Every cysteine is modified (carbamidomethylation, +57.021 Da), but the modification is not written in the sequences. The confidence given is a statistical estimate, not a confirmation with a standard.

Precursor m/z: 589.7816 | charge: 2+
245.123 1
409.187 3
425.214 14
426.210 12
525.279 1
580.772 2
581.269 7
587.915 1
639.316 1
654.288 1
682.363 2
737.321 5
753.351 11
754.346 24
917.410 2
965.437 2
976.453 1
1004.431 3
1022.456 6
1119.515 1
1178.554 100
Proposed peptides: {"RGPDVNDYSR": "confident"}
Formula: C48H75N17O18
Precursor error: +0.9 ppm
Share of listed intensity explained: 98%
Cleavages seen: 8 of 9
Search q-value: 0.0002
Observed mass: 1177.549 Da
Interpreted peaks:
m/z 245.123: y2-NH3
m/z 409.187: b4-NH3
m/z 425.214: y3
m/z 426.210: b4
m/z 525.279: b5
m/z 580.772: parent-H2O^2
m/z 581.269: parent-NH3^2
m/z 639.316: b6
m/z 654.288: y5
m/z 737.321: b7-NH3
m/z 753.351: y6
m/z 754.346: b7
m/z 917.410: b8
m/z 965.437: y8
m/z 976.453: a9
m/z 1004.431: b9
m/z 1022.456: y9
m/z 1178.554: parent

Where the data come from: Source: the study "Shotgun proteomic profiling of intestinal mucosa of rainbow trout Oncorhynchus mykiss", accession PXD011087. This sample is of Oncorhynchus mykiss origin. Sample details: material: posterior intestinal mucosa; treatment: Yersinia ruckeri biotype 2 (A7959-11) bath exposure; time: 3 days post exposure; extract: FASP tryptic digest. Protein digestion was performed with trypsin. Which instrument? TripleTOF 5600.